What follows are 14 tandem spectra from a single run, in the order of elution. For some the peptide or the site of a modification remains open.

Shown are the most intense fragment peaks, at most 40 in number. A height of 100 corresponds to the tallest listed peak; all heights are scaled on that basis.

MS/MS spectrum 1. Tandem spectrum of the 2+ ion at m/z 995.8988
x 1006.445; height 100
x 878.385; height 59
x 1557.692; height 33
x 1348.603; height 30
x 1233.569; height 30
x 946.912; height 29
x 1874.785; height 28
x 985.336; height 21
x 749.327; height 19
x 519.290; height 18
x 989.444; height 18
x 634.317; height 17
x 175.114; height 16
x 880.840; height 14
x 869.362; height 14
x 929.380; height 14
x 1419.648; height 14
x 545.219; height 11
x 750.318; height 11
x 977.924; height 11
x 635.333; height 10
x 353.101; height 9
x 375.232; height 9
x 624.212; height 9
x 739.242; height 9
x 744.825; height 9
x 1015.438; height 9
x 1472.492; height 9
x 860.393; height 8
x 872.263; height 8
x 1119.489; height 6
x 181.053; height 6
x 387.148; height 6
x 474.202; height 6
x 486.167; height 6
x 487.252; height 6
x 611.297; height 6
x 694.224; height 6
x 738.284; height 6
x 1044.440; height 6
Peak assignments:
375.232 y_3
519.290 y_5
634.317 y_6
878.385 y_8
1006.445 y_9
1233.569 y_11
1348.603 y_12
1419.648 y_13
880.840 y_16^2
872.263 b_8
985.336 b_9
1472.492 b_13
744.825 y_14-H2O^2
387.148 b_4-H3PO4
545.219 b_6-H3PO4
1015.438 b_10-H3PO4
946.912 precursor-H3PO4^2
Plausible peptides:
  TESS(+79.97)SADNIQEDDGSSLR | unlikely
  TESSS(+79.97)ADNIQEDDGSSLR | unlikely
  TES(+79.97)SSADNIQEDDGSSLR | unlikely
  T(+79.97)ESSSADNIQEDDGSSLR | unlikely
Positional isomers that this scan does not fully resolve.

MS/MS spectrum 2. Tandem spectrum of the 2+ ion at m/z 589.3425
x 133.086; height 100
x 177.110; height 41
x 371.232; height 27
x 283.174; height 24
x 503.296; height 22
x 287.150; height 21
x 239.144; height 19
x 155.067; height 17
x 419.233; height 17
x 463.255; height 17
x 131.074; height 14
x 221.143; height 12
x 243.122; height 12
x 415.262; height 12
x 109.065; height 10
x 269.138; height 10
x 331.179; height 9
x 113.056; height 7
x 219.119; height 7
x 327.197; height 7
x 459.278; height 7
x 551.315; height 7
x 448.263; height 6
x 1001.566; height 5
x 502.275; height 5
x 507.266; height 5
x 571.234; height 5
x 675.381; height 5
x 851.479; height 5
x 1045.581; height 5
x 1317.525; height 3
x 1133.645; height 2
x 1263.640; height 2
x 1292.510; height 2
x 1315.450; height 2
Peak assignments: no assignments
Plausible peptides: no peptide assigned

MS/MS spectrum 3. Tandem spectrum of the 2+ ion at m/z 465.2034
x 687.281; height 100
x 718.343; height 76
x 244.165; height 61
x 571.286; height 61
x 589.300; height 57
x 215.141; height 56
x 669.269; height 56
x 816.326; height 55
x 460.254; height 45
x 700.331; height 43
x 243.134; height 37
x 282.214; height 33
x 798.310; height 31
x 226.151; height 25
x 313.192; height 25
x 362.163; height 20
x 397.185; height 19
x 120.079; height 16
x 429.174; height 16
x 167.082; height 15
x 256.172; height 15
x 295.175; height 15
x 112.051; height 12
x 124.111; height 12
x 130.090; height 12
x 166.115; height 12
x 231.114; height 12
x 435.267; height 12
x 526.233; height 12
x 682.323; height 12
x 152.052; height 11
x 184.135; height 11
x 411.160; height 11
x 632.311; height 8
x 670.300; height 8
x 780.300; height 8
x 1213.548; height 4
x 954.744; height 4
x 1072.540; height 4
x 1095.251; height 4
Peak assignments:
244.165 y_2
411.160 y_3
687.281 y_5
816.326 y_6
243.134 b_2
313.192 y_3-H3PO4
460.254 y_4-H3PO4
589.300 y_5-H3PO4
669.269 y_5-H2O
718.343 y_6-H3PO4
798.310 y_6-H2O
215.141 a_2
120.079 imm F
Plausible peptides:
  LEEFS(+79.97)PK | probable
Backbone bonds with an ion: 4 of 6

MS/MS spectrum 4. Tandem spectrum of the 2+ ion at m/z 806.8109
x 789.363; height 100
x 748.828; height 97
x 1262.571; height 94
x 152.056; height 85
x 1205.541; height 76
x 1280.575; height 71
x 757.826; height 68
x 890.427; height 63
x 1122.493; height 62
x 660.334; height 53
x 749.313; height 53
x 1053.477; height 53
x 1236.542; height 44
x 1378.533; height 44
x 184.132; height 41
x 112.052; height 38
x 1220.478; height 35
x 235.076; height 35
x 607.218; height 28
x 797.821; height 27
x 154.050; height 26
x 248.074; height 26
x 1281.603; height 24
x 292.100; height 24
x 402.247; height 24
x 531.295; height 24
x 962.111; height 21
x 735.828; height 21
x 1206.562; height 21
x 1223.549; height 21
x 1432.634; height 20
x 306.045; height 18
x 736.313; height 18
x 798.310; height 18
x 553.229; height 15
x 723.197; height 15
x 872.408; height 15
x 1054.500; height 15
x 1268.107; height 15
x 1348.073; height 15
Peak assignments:
402.247 y_3
531.295 y_4
660.334 y_5
789.363 y_6
890.427 y_7
1053.477 y_8
1220.478 y_9
1378.533 y_11
235.076 b_2
292.100 b_3
723.197 b_6
872.408 y_7-H2O
1122.493 y_9-H3PO4
1223.549 y_10-H3PO4
1280.575 y_11-H3PO4
757.826 precursor-H3PO4^2
797.821 precursor-H2O^2
798.310 precursor-NH3^2
Plausible peptides:
  SM(+15.99)GTS(+79.97)YTEEELNR | probable
Backbone bonds with an ion: 9 of 12

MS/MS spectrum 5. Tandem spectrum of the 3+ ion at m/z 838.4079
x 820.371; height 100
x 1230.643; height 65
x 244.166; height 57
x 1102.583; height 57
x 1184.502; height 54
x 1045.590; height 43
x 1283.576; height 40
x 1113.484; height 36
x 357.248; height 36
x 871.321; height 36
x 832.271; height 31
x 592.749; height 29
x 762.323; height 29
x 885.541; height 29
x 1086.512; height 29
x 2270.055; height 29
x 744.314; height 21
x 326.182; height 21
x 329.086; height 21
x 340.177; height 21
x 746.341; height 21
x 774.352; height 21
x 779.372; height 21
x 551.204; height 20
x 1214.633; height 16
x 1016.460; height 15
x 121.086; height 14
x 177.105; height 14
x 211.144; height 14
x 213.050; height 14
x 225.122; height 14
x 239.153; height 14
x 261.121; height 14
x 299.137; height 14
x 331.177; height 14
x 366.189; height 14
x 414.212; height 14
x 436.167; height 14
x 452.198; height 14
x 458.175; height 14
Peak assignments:
244.166 y_2
357.248 y_3
885.541 y_8
1045.590 y_9
1102.583 y_10
1230.643 y_11
871.321 b_7
436.167 b_7^2
1184.502 b_10
592.749 b_10^2
1283.576 b_11
2270.055 b_20
414.212 b_4-H3PO4
1086.512 b_10-H3PO4
211.144 int(LP)
Plausible peptides:
  RTSS(+79.97)FPDIEAVQGC(+57.02)STLNLLPK | possible
  RTS(+79.97)SFPDIEAVQGC(+57.02)STLNLLPK | unlikely
  RT(+79.97)SSFPDIEAVQGC(+57.02)STLNLLPK | unlikely
Positional isomers that this scan does not fully resolve.

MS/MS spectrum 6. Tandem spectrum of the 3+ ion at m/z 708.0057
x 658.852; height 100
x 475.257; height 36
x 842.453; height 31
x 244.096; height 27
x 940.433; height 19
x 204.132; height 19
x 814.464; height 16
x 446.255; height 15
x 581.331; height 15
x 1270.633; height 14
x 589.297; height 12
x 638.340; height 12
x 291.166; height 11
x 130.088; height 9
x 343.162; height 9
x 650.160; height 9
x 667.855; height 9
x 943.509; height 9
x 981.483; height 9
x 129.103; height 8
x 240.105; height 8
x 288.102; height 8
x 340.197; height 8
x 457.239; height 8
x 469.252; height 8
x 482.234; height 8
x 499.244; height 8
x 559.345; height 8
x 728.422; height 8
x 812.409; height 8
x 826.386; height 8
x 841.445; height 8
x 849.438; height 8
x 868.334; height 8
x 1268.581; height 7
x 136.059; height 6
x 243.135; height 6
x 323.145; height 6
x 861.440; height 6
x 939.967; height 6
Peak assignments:
204.132 y_2
446.255 y_4
559.345 y_5
943.509 y_8
1270.633 y_11
939.967 y_17^2
244.096 b_2
343.162 b_3
499.244 b_5
129.103 y_1-H2O
130.088 y_1-NH3
841.445 y_16-H3PO4^2
482.234 b_5-NH3
Plausible peptides:
  DQVGVTAT(+79.97)PETQQQIELGK | likely
  DQVGVTATPET(+79.97)QQQIELGK | unlikely
  DQVGVT(+79.97)ATPETQQQIELGK | unlikely
Positional isomers that this scan does not fully resolve.

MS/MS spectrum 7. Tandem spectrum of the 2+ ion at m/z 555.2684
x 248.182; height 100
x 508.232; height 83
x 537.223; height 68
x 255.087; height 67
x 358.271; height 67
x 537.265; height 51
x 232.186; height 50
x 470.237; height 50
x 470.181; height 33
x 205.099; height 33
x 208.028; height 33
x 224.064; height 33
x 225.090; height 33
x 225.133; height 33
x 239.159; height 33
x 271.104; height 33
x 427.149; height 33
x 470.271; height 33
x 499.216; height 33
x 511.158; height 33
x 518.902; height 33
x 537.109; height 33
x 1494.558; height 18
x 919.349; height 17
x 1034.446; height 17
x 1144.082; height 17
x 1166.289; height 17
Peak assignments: no assignments
Plausible peptides: none found

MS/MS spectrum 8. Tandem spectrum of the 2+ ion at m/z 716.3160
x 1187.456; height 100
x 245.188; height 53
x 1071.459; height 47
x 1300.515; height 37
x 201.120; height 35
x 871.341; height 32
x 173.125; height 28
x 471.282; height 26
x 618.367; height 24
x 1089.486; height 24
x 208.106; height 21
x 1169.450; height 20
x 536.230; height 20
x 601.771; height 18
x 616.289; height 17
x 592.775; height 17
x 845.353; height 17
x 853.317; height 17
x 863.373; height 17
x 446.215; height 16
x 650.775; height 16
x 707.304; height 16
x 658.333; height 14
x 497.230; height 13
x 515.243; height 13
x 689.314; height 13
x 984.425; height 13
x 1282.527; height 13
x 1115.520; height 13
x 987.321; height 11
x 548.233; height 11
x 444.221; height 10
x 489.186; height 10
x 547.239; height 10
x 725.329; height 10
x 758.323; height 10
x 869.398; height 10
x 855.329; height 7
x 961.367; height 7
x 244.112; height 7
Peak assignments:
245.188 y_2
471.282 y_4
201.120 b_2
961.367 b_10
1187.456 b_12
1300.515 b_13
515.243 b_6-H3PO4
689.314 b_8-H3PO4
863.373 b_10-H3PO4
1089.486 b_12-H3PO4
1169.450 b_12-H2O
1282.527 b_13-H2O
707.304 precursor-H2O^2
Plausible peptides:
  TVSGT(+79.97)SSSSSPELI | unlikely
  TVSGTS(+79.97)SSSSPELI | unlikely
  TVSGTSSSSS(+79.97)PELI | unlikely
  TVS(+79.97)GTSSSSSPELI | unlikely
Positional isomers that this scan does not fully resolve.

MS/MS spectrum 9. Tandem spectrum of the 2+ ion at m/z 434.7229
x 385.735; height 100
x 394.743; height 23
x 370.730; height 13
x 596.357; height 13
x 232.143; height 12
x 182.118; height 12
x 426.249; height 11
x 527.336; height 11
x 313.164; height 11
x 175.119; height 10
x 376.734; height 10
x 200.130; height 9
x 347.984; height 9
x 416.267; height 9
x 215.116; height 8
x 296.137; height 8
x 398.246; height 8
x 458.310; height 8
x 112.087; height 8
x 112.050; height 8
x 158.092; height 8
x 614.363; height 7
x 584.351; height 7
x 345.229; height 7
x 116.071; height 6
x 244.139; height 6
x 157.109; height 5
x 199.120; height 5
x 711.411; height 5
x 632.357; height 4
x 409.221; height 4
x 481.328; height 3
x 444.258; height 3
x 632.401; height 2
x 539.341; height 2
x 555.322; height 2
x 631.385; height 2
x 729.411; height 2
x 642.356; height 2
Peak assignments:
175.119 y_1
232.143 y_2
345.229 y_3
458.310 y_4
244.139 b_2
157.109 y_1-H2O
158.092 y_1-NH3
215.116 y_2-NH3
527.336 y_5-H3PO4
614.363 y_6-H3PO4
313.164 b_3-H3PO4
426.249 b_4-H3PO4
596.357 b_6-H3PO4
385.735 precursor-H3PO4^2
112.087 imm R-NH3
Plausible peptides:
  RSS(+79.97)IIGR | possible
  RS(+79.97)SIIGR | unlikely
Positional isomers that this scan does not fully resolve.

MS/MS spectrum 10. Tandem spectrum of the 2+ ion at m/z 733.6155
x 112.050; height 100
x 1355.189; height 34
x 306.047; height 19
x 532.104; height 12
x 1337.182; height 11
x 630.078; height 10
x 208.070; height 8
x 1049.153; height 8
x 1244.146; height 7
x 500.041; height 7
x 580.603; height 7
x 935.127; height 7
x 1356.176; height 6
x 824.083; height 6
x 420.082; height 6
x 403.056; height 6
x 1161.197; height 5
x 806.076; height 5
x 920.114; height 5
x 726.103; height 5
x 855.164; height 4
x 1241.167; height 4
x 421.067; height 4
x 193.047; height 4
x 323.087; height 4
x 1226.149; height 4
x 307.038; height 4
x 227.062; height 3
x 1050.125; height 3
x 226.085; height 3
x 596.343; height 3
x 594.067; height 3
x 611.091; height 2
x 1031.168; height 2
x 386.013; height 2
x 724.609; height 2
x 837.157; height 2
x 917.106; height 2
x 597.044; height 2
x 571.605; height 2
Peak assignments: no assignments
Plausible peptides: no peptide assigned

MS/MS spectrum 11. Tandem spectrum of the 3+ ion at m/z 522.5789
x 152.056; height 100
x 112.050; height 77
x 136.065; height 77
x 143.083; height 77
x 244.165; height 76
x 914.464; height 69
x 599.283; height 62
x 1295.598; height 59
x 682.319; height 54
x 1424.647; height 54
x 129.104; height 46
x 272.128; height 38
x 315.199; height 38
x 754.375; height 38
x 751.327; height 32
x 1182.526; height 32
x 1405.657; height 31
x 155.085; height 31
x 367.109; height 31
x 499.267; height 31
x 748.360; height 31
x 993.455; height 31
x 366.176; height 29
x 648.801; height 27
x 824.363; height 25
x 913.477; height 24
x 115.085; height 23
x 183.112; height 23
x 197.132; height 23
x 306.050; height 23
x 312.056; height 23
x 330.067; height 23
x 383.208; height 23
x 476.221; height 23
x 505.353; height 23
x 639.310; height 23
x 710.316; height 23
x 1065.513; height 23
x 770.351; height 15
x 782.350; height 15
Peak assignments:
244.165 y_2
315.199 y_3
913.477 y_8
143.083 b_2
272.128 b_3
710.316 b_13^2
129.104 y_1-H2O
1405.657 y_12-H2O
115.085 a_2
383.208 int(PER)
599.283 int(PERTD)
Plausible peptides:
  AAEIST(+79.97)PERTDAPK | possible
  AAEIS(+79.97)TPERTDAPK | unlikely
Positional isomers that this scan does not fully resolve.

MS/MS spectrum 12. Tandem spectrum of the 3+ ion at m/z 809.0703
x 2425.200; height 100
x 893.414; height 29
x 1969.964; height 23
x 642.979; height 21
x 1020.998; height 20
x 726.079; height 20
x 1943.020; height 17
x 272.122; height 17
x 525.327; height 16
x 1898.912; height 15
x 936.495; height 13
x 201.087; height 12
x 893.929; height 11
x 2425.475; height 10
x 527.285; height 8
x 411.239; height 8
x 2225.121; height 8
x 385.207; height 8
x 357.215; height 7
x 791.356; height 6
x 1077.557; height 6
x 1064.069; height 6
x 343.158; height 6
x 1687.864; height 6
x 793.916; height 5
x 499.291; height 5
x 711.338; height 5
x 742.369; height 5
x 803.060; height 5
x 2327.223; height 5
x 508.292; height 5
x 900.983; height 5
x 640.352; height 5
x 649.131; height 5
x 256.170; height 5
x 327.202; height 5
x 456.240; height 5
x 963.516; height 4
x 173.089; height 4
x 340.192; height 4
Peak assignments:
525.327 y_4
893.414 y_16^2
1898.912 y_17
1969.964 y_18
1020.998 y_19^2
1077.557 y_20^2
2225.121 y_21
742.369 y_21^3
201.087 b_2
272.122 b_3
385.207 b_4
456.240 b_5
527.285 b_6
411.239 y_3-NH3
508.292 y_4-NH3
793.916 y_15-H3PO4^2
1687.864 y_16-H3PO4
900.983 y_17-H3PO4^2
936.495 y_18-H3PO4^2
1943.020 y_19-H3PO4
1064.069 y_21-H3PO4^2
357.215 a_4
499.291 a_6
803.060 precursor-H2O^3
2425.200 precursor
327.202 int(ALAA)
Plausible peptides:
  AEALAALTSAFNSSPSSKS(+79.97)PPRR | possible
  AEALAALTSAFNSS(+79.97)PSSKSPPRR | unlikely
  AEALAALTSAFNSSPSS(+79.97)KSPPRR | unlikely
  AEALAALTS(+79.97)AFNSSPSSKSPPRR | unlikely
Positional isomers that this scan does not fully resolve.

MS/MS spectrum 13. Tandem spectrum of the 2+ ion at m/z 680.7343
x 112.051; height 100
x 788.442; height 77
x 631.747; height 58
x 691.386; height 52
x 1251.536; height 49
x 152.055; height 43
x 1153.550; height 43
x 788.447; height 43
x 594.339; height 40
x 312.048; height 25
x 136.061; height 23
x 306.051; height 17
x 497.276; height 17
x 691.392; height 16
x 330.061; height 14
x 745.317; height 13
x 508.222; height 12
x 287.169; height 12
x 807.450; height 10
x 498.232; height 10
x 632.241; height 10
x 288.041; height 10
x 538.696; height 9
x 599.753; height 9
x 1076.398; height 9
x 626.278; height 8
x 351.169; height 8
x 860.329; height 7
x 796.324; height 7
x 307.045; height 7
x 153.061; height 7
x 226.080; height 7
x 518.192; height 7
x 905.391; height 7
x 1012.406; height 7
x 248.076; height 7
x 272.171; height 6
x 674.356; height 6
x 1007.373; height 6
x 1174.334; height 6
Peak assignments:
351.169 y_3
498.232 y_4
860.329 y_7
1007.373 y_8
287.169 y_3-CH4SO
796.324 y_7-CH4SO
1076.398 y_9-H3PO4
538.696 y_9-H3PO4^2
518.192 b_5-H3PO4
631.747 precursor-H3PO4^2
Plausible peptides:
  SVS(+79.97)M(+15.99)DSC(+57.02)FM(+15.99)GK | possible
  S(+79.97)VSM(+15.99)DSC(+57.02)FM(+15.99)GK | unlikely
Positional isomers that this scan does not fully resolve.

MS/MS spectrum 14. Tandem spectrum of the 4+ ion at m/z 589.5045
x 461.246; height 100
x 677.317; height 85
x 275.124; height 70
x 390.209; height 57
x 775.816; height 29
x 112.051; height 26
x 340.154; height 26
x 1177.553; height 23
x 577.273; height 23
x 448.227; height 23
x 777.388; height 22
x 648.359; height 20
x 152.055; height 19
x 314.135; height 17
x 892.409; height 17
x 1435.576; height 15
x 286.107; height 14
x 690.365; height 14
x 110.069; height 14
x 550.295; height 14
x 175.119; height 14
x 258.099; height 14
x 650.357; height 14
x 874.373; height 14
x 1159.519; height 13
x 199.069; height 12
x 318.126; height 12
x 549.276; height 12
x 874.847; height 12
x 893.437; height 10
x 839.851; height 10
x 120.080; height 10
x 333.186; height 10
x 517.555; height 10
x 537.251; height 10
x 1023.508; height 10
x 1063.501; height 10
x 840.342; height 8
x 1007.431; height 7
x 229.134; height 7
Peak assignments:
175.119 y_1
333.186 y_3
390.209 y_4
461.246 y_5
677.317 y_7
275.124 b_2
549.276 b_9^2
1435.576 b_12
775.816 b_13^2
839.851 b_14^2
448.227 b_7-H2O^2
874.847 b_15-NH3^2
110.069 imm H
120.080 imm F
Plausible peptides:
  HHTFSFRPSS(+79.97)GNDQSEAGSAR | unlikely
  HHT(+79.97)FSFRPSSGNDQSEAGSAR | unlikely
  HHTFS(+79.97)FRPSSGNDQSEAGSAR | unlikely
  HHTFSFRPS(+79.97)SGNDQSEAGSAR | unlikely
Positional isomers that this scan does not fully resolve.

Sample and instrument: Sample source (organism): Arabidopsis thaliana. The proteins underwent trypsin digestion. Spectrometer: TripleTOF 5600.